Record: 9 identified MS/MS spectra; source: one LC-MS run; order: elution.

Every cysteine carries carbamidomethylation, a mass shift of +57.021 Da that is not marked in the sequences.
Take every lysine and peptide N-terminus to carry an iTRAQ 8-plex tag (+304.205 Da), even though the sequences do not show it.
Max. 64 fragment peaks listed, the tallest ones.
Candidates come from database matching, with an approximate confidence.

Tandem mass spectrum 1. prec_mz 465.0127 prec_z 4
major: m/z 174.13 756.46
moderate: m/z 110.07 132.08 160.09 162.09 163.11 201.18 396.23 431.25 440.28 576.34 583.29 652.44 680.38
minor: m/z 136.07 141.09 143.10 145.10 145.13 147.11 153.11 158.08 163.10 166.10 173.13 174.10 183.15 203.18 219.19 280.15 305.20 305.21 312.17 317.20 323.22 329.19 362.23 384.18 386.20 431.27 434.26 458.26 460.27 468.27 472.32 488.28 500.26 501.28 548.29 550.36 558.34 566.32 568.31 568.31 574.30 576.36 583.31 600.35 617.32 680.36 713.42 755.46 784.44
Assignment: YDPQKEAELR
Reliability: 90%
Other candidates: none in contention
Molecular formula: C68[13C]14H133N21[15N]2O25 | Explained intensity: 8% | Precursor neutral mass: 1856.022 Da | Order not shown by the fragments: Q4-K5, A7-R10
Matched peaks: {"136.07": "imm(Y)", "440.28": "a1", "468.27": "b1", "488.28": "y4", "583.29": "b2", "617.32": "y5", "680.36": "b3"}

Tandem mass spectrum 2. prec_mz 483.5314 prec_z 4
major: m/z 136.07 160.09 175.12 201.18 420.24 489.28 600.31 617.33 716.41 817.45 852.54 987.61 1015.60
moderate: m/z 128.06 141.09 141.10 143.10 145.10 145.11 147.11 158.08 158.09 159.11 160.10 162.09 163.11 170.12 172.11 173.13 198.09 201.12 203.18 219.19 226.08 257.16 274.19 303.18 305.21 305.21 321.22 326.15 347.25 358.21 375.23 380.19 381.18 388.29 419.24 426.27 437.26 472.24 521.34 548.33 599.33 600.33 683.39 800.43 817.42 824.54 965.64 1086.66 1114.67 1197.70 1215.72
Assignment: DKYVTVQNTVR
Reliability: 99%
Other candidates: none in contention
Molecular formula: C71[13C]14H143N23[15N]2O25 | Explained intensity: 60% | Precursor neutral mass: 1930.096 Da | Order not shown by the fragments: none
Matched peaks: {"136.07": "imm(Y)", "158.09": "y1-NH3", "173.13": "int. VT-CO", "175.12": "y1", "201.12": "int. VT", "257.16": "y2-NH3", "274.19": "y2", "305.21": "cleaved tag", "358.21": "y3-NH3", "375.23": "y3", "420.24": "b1", "472.24": "y4-NH3", "489.28": "y4", "599.33": "y5-H2O", "600.31": "y5-NH3", "617.33": "y5", "716.41": "y6", "800.43": "y7-NH3", "817.45": "y7", "824.54": "a2", "852.54": "b2", "987.61": "a3", "1015.60": "b3", "1114.67": "b4", "1197.70": "b5-H2O", "1215.72": "b5"}

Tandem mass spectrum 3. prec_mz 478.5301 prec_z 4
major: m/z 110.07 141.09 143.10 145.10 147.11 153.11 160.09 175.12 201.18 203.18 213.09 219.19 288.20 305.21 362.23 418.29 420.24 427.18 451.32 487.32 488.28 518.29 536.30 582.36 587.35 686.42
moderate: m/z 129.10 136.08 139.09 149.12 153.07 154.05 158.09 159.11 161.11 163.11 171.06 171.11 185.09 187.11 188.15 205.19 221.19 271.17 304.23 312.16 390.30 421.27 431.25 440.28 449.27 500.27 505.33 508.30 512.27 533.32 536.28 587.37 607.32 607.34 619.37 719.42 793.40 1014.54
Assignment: GSSAADKVVAEIR
Reliability: 99%
Other candidates: none in contention
Molecular formula: C68[13C]14H143N23[15N]2O26 | Explained intensity: 26% | Precursor neutral mass: 1910.091 Da | Order not shown by the fragments: A4-D6, A10-E11
Matched peaks: {"158.09": "y1-NH3", "175.12": "y1", "271.17": "y2-NH3", "288.20": "y2", "362.23": "b1", "421.27": "a2", "431.25": "b2-H2O", "449.27": "b2", "488.28": "y4", "518.29": "b3-H2O", "536.30": "b3", "587.35": "y5", "619.37": "int. ADK", "686.42": "y6", "793.40": "b6"}

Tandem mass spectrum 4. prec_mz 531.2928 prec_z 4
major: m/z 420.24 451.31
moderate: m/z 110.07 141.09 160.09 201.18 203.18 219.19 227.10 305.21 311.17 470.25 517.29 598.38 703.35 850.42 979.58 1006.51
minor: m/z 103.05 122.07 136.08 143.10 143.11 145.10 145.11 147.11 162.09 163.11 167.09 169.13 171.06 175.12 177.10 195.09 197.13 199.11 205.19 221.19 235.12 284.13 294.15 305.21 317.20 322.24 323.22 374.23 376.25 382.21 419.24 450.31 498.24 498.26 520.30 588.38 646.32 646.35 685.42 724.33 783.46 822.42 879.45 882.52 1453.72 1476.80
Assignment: DPEGFVGHPVNAFK
Reliability: 99%
Other candidates: none in contention
Molecular formula: C84[13C]14H148N24[15N]2O26 | Explained intensity: 51% | Precursor neutral mass: 2121.142 Da | Order not shown by the fragments: V6-G7
Matched peaks: {"110.07": "imm(H)", "167.09": "int. GH-CO", "195.09": "int. GH", "294.15": "int. VGH", "305.21": "cleaved tag", "382.21": "int. PVNA", "420.24": "b1", "451.31": "y1", "517.29": "b2", "598.38": "y2", "646.32": "b3", "703.35": "b4", "783.46": "y4", "822.42": "a5", "850.42": "b5", "882.52": "y5", "979.58": "y6", "1006.51": "b7", "1453.72": "b11", "1476.80": "y11"}

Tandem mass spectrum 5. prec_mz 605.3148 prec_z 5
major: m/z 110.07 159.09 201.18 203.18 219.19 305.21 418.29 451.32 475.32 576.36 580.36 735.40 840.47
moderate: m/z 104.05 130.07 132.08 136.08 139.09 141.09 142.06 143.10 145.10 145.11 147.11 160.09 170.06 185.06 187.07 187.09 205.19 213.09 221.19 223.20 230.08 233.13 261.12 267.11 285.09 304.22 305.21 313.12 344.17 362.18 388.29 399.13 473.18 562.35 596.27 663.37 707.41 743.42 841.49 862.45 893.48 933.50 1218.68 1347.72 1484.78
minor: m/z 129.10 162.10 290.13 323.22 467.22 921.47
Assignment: LGEMWNNTAADDKQPYEK
Reliability: 99%
Other candidates: none in contention
Molecular formula: C112[13C]21H208N33[15N]3O41S | Explained intensity: 41% | Precursor neutral mass: 3021.538 Da | Order not shown by the fragments: E3-M4, N6-Q14
Matched peaks: {"104.05": "imm(M)", "136.08": "imm(Y)", "159.09": "imm(W)", "305.21": "cleaved tag", "418.29": "b1", "451.32": "y1", "475.32": "b2", "562.35": "y2-H2O", "576.36": "a3", "580.36": "y2", "707.41": "a4", "735.40": "b4", "743.42": "y3", "840.47": "y4", "893.48": "a5", "921.47": "b5"}

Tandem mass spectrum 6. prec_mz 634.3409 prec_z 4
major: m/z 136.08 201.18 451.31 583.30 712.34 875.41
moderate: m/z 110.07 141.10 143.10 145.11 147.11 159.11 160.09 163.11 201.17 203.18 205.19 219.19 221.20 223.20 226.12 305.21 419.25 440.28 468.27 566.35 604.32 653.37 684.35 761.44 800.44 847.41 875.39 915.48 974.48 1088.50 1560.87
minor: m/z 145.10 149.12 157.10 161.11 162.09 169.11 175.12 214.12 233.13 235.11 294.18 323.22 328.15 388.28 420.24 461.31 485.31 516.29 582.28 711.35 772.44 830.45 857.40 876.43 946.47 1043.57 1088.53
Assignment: YDEYVNVKDFSDK
Reliability: 99%
Other candidates: none in contention
Molecular formula: C94[13C]21H176N25[15N]3O35 | Explained intensity: 53% | Precursor neutral mass: 2533.334 Da | Order not shown by the fragments: V7-K8
Matched peaks: {"136.08": "imm(Y)", "214.12": "int. VN", "235.11": "int. FS", "305.21": "cleaved tag", "440.28": "a1", "451.31": "y1", "468.27": "b1", "566.35": "y2", "583.30": "b2", "653.37": "y3", "684.35": "a3", "712.34": "b3", "761.44": "int. NVKD", "772.44": "y8-NH3^2+", "800.44": "y4", "847.41": "a4", "857.40": "b4-H2O", "875.41": "b4", "915.48": "y5", "974.48": "b5", "1088.53": "b6", "1560.87": "y8"}

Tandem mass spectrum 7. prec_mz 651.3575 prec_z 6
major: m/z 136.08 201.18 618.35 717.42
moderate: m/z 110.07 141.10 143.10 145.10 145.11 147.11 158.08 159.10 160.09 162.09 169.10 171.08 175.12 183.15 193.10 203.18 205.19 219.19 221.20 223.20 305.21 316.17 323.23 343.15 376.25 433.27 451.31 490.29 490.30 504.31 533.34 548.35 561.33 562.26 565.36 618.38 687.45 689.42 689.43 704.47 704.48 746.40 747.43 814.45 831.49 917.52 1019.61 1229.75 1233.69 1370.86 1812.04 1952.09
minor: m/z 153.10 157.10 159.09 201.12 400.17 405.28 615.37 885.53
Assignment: AGGAGVPAFYTSTGYGTLVQEGGSPIKYNK
Reliability: 90%
Other candidates: none in contention
Molecular formula: C156[13C]21H276N43[15N]3O52 | Explained intensity: 36% | Precursor neutral mass: 3902.101 Da | Order not shown by the fragments: A8-S24, P25-Y28
Matched peaks: {"136.08": "imm(Y)", "305.21": "cleaved tag", "376.25": "b1", "405.28": "a2", "433.27": "b2", "451.31": "y1", "490.29": "b3", "561.33": "b4", "565.36": "y2", "618.35": "b5", "717.42": "b6", "814.45": "b7", "1370.86": "y6", "1812.04": "y11-NH3"}

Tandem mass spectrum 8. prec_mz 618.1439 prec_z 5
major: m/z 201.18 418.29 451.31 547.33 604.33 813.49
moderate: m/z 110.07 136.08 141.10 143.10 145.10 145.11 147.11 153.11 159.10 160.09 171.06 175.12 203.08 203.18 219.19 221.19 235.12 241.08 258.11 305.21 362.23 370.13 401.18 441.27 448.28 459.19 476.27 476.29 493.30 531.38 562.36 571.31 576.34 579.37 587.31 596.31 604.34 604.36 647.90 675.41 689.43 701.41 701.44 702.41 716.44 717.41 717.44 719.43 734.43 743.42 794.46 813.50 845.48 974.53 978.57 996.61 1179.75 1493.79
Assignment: LEATLQEEAAIQQEHLEELKR
Reliability: 90%
Other candidates: none in contention
Molecular formula: C120[13C]14H224N36[15N]2O44 | Explained intensity: 18% | Precursor neutral mass: 3085.683 Da | Order not shown by the fragments: A3-T4, L5-A10, I11-Q12, Q13-L16, E17-K20
Matched peaks: {"110.07": "imm(H)", "175.12": "y1", "305.21": "cleaved tag", "418.29": "b1", "547.33": "b2", "576.34": "y11^3+", "701.41": "b4-H2O", "719.43": "b4", "743.42": "y9^2+", "978.57": "y5"}

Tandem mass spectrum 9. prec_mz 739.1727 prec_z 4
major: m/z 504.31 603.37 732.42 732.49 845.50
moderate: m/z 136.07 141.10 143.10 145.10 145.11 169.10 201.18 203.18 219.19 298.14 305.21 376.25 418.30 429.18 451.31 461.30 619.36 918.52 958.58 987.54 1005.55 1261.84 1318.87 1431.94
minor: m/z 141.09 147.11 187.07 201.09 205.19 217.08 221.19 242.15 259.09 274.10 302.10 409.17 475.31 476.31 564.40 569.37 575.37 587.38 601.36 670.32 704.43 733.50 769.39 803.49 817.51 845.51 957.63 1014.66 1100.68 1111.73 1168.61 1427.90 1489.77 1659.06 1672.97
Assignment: LGGSLADSYLDEGFLLDKK
Reliability: 99%
Other candidates: none in contention
Molecular formula: C113[13C]21H217N30[15N]3O40 | Explained intensity: 18% | Precursor neutral mass: 2952.662 Da | Order not shown by the fragments: G3-S4, L5-A6, D11-L15, L16-K18
Matched peaks: {"136.07": "imm(Y)", "305.21": "cleaved tag", "418.30": "b1", "451.31": "y1", "475.31": "b2", "601.36": "b4-H2O", "619.36": "b4", "803.49": "b6", "918.52": "b7", "987.54": "b8-H2O", "1005.55": "b8", "1111.73": "y4", "1168.61": "b9", "1672.97": "y9"}

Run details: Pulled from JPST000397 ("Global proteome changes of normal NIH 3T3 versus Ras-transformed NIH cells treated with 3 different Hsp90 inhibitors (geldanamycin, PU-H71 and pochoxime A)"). The sample comes from Mus musculus. Cell pellets after 24 h inhibitor or DMSO treatment; tryptic digestion, iTRAQ 8-plex labelling, peptide fractionation, LC-MS/MS on TripleTOF 5600, quantification with ProteinPilot. Experimental condition: material: cultured fibroblast cells; time: 24 h treatment; medium: DMEM with 10% fetal bovine serum; mixed in run: normal NIH-3T3 and Ras-transformed NIH-3T3 cells treated with vehicle (DMSO), geldanamycin, PU-H71 or pochoxime A. Proteolysis: trypsin. The peptides were measured on TripleTOF 5600.